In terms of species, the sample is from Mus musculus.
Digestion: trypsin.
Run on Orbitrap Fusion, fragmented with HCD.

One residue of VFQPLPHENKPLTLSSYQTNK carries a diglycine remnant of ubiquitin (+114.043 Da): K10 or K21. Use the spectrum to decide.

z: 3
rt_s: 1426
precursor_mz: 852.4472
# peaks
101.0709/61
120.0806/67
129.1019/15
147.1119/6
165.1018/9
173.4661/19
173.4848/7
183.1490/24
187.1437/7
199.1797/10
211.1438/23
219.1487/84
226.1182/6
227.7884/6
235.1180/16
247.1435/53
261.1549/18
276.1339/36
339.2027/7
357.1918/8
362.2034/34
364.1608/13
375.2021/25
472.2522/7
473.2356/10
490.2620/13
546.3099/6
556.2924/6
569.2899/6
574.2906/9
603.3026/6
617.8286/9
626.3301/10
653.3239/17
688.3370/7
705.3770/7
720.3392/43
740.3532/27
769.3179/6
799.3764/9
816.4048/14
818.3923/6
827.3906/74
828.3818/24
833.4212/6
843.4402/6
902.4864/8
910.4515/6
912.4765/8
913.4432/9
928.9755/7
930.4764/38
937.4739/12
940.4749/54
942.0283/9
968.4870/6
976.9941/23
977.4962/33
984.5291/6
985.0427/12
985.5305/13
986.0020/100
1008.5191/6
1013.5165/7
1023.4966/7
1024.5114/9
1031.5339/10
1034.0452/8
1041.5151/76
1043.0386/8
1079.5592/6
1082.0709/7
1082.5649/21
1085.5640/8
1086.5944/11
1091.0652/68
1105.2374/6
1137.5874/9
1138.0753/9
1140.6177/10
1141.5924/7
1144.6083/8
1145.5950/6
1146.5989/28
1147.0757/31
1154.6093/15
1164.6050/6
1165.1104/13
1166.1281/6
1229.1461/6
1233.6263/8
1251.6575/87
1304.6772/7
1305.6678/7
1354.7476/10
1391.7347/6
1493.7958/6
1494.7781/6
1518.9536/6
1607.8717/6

Site: K10. Peptide: VFQPLPHENK[+114.0429]PLTLSSYQTNK. Agreement with y7 at 827.3906, y9 at 1041.5151 and y11 at 1251.6575 is found for K10 but not for K21.

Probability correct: 0.99
Assignments: {"immonium Q": 101.0709, "immonium F": 120.0806, "y1-H2O": 129.1019, "y1": 147.1119, "int PL-CO": 183.1490, "int PL": 211.1438, "a2": 219.1487, "int QP": 226.1182, "int PH": 235.1180, "b2": 247.1435, "y2": 261.1549, "int FQ": 276.1339, "int QPL": 339.2027, "b3-H2O": 357.1918, "y3": 362.2034, "int PHE": 364.1608, "b3": 375.2021, "b4": 472.2522, "y4-NH3": 473.2356, "y4": 490.2620, "y10-NH3(2+)": 569.2899, "y11-NH3(2+)": 617.8286, "y11(2+)": 626.3301, "y5": 653.3239, "int PLPHEN": 688.3370, "int PHENK[+114.0429]": 720.3392, "y6": 740.3532, "y7": 827.3906, "b8-H2O": 930.4764, "y15(2+)": 937.4739, "y8": 940.4749, "y16-H2O(2+)": 976.9941, "y16-NH3(2+)": 977.4962, "y16(2+)": 986.0020, "y9-H2O": 1023.4966, "y9": 1041.5151, "y18-H2O(2+)": 1082.0709, "y18-NH3(2+)": 1082.5649, "y18(2+)": 1091.0652, "y10-NH3": 1137.5874, "y19-NH3(2+)": 1146.5989, "y10": 1154.6093, "y11": 1251.6575, "b10": 1304.6772, "y12": 1493.7958}